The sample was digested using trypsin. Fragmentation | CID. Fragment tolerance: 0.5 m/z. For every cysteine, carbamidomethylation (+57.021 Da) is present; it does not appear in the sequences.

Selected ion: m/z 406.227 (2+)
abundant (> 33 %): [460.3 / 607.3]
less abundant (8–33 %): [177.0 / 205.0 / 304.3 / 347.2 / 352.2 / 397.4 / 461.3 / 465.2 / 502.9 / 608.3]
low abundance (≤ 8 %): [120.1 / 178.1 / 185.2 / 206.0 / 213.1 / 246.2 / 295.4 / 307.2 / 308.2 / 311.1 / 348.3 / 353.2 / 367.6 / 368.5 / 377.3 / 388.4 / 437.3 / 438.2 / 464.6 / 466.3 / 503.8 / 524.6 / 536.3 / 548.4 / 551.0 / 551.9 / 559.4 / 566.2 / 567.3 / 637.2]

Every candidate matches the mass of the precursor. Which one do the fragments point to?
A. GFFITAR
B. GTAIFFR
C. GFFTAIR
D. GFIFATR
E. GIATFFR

GFFITAR, candidate A. Matched b and y ions per candidate: 11 for A, 2 for B, 8 for C, 8 for D and 2 for E.

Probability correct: 0.99
What each peak is: y2 at 246.2, y3 at 347.2, y4 at 460.3, y5 at 607.3, y5^2+ at 304.3, b2 at 205.0, b3 at 352.2, b4 at 465.2, b5 at 566.2, a2 at 177.0, a4 at 437.3, parent-H2O^2+ at 397.4, imm(F) at 120.1, b3 iso1 at 353.2, y4 iso1 at 461.3, b4 iso1 at 466.3, b5 iso1 at 567.3, y5 iso1 at 608.3